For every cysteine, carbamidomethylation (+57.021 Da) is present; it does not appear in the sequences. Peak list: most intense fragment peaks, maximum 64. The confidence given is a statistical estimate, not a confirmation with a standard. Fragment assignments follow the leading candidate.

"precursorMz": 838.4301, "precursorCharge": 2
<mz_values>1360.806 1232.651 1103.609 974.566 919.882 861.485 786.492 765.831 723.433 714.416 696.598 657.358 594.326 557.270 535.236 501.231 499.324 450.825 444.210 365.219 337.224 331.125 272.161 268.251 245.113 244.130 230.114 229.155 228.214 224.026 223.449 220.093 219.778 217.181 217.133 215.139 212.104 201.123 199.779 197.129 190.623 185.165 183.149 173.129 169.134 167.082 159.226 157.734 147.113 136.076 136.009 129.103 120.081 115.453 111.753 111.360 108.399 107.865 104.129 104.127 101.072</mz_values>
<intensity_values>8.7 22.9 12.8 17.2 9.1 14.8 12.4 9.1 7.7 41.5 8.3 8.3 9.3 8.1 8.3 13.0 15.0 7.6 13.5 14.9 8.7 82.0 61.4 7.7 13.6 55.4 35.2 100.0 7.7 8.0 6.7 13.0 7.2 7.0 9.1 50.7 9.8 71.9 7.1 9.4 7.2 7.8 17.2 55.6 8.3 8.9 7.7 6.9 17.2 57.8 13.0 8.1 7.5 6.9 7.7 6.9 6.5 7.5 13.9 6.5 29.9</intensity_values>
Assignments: 101.072 -> Q immonium | 120.081 -> F immonium | 129.103 -> y1-H2O | 147.113 -> y1 | 229.155 -> y2-NH3 | 331.125 -> b3 | 444.210 -> b4 | 499.324 -> y5 | 714.416 -> y7 | 861.485 -> y8 | 974.566 -> y9 | 1103.609 -> y10 | 1232.651 -> y11
Ranked matches:
1. SDQLEELFSQVGPVK - 99%
Chemical formula: C74H118N18O26; Monoisotopic mass: 1674.8465 Da; Mass error: -0.5 ppm; Source protein: RNA-binding protein 28 (Rbm28, Q8CGC6); Position in protein: 17-31; Protein's organism: Mus musculus; Measured neutral mass: 1674.846 Da

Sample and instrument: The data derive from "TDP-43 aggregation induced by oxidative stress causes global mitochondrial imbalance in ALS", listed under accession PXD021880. The biological material was derived from Mus musculus. The proteins underwent trypsin digestion. The experiment used Q Exactive HF as its mass spectrometer. Fragment peaks have been charge-reduced to 1+ wherever their charge could be determined.